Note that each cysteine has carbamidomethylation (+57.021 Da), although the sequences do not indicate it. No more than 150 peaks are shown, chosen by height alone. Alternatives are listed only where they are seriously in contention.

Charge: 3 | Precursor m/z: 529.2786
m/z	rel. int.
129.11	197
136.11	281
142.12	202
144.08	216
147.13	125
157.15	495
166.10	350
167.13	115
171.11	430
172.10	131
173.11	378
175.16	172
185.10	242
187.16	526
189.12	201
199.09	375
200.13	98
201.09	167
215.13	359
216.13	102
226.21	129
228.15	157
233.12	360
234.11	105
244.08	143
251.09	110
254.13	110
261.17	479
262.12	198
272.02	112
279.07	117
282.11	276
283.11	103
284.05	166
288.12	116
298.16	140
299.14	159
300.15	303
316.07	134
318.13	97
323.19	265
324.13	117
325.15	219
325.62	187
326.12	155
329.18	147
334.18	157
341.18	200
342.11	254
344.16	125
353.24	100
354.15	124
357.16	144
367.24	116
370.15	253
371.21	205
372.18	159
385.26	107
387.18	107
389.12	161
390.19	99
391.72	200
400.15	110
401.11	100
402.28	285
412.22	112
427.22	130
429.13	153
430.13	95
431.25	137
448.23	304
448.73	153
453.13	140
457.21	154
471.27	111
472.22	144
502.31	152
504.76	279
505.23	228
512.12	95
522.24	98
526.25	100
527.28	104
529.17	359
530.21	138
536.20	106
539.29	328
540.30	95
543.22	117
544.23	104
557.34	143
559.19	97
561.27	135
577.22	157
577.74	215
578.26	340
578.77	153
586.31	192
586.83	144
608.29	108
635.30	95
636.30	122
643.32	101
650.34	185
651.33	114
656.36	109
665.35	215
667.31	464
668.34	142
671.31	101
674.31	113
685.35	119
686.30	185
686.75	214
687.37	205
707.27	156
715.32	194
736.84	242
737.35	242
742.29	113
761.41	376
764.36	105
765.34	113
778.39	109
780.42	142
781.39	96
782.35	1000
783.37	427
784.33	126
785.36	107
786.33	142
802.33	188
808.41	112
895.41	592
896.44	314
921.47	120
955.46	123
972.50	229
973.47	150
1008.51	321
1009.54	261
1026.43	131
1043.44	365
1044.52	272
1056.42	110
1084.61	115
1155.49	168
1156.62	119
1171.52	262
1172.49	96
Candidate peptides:
1. ITTVQAAVDYIQNK, carrying a sodium ion in place of a proton (+21.982 Da) at an undetermined site: 90%
Protein match: Acyl carrier protein (acpP, Q119B3)
Protein positions: 65-78
Precursor neutral mass: 1584.814 Da
Labelled peaks: 147.13 y1 | 261.17 y2 | 389.12 y3 | 502.31 y4 | 665.35 y5 | 802.33 y6 | 972.50 y8 | 1043.44 y9 | 522.24 y9++ | 1171.52 y10 | 686.30 y12++ | 736.84 y13++ | 215.13 b2 | 316.07 b3 | 685.35 b7 | 921.47 b9 | 1084.61 b10 | 187.16 a2 | 586.31 y10++ or a6 | 136.11 Y immonium | 973.47 y8 isotope | 1044.52 y9 isotope | 1172.49 y10 isotope

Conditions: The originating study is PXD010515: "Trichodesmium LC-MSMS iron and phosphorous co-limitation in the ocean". Sample organism: Trichodesmium erythraeum IMS101. Conditions of this sample: strain: IMS101. For digestion, trypsin was used. MS used: Orbitrap Fusion. Fragment m/z values are accurate only to about 0.5.